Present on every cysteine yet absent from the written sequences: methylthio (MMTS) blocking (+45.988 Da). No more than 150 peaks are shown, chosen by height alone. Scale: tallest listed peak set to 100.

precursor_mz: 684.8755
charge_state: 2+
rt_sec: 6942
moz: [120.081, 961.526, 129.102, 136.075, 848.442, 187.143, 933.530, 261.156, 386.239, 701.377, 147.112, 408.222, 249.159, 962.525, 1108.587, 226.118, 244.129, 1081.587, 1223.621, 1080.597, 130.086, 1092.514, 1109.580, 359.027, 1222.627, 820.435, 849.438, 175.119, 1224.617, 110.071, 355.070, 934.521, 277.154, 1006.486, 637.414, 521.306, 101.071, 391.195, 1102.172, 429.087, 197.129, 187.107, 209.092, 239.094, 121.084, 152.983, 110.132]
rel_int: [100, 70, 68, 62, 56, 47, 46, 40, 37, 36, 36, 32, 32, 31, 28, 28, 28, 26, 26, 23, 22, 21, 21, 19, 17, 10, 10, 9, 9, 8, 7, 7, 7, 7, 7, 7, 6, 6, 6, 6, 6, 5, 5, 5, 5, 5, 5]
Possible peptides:
1. RVINSMFIFNK [very strong, 99%]
PTMs: none | Calculated monoisotopic mass: 1367.7384 Da | Precursor error: -1.4 ppm | Matched intensity: 64% | Bond coverage: 5 of 10 | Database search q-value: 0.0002 | Precursor neutral mass: 1367.736 Da
Fragment annotation: 120.081 (immonium F); 121.084 (immonium F isotope); 129.102 (y1-H2O+); 130.086 (y1-NH3+); 147.112 (y1+); 244.129 (y2-NH3+); 261.156 (y2+); 277.154 (b5-NH3++); 391.195 (y3-NH3+); 408.222 (y3+); 521.306 (y4+); 701.377 (b6+); 848.442 (b7+); 849.438 (b7+ isotope); 933.530 (a8+); 961.526 (b8+); 962.525 (b8+ isotope); 1080.597 (a9+); 1108.587 (b9+); 1222.627 (b10+); 1223.621 (b10+ isotope); 1224.617 (b10+ 2nd isotope)

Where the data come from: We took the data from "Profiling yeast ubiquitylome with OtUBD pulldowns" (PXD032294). Sampled organism(s): Saccharomyces cerevisiae. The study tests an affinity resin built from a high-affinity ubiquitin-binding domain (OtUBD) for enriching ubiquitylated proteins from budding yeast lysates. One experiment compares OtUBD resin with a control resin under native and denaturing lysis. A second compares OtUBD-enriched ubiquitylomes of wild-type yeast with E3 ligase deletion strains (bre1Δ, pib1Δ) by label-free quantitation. Recorded for this sample: material: whole cell lysate, affinity pulldown eluate; medium: YPD; time: mid-exponential phase. Digestion of the proteins employed trypsin. Recorded on Q Exactive.